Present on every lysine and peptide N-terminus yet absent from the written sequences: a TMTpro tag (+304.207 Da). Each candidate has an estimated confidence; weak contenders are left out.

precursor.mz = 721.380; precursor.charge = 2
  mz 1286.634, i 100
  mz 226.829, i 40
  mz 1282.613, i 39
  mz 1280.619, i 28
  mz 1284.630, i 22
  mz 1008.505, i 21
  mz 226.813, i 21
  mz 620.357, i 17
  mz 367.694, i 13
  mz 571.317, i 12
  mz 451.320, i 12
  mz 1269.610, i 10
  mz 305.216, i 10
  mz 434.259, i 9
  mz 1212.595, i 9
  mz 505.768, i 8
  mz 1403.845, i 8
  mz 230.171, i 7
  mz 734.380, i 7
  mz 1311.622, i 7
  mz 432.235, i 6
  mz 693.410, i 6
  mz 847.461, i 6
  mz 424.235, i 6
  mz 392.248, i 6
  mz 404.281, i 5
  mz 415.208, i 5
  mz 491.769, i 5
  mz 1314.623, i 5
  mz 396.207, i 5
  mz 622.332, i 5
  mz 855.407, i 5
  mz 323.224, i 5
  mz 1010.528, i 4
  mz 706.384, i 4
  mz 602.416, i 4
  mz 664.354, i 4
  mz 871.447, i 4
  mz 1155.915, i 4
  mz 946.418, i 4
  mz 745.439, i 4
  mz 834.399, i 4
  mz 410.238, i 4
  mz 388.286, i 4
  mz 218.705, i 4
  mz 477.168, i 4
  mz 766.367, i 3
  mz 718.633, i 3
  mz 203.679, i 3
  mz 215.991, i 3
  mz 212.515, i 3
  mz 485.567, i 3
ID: EHYLYWAR
Confidence in the match: very strong
Other possibilities: nothing close
Formula: C63[13C]7H97N15[15N]2O16
Share of listed intensity explained: 19%
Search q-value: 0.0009
Neutral mass: 1440.745 Da
Peak identities: 432.235 y3+ | 871.447 y6+ | 1008.505 y7+ | 434.259 b1+ | 571.317 b2+ | 734.380 b3+ | 847.461 b4+ | 424.235 b4++ | 1010.528 b5+ | 505.768 b5++ | 415.208 y3-NH3+ | 706.384 a3+ | 305.216 intact tag

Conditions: The protein sample was treated with trypsin for digestion. Recorded on Orbitrap Fusion Lumos.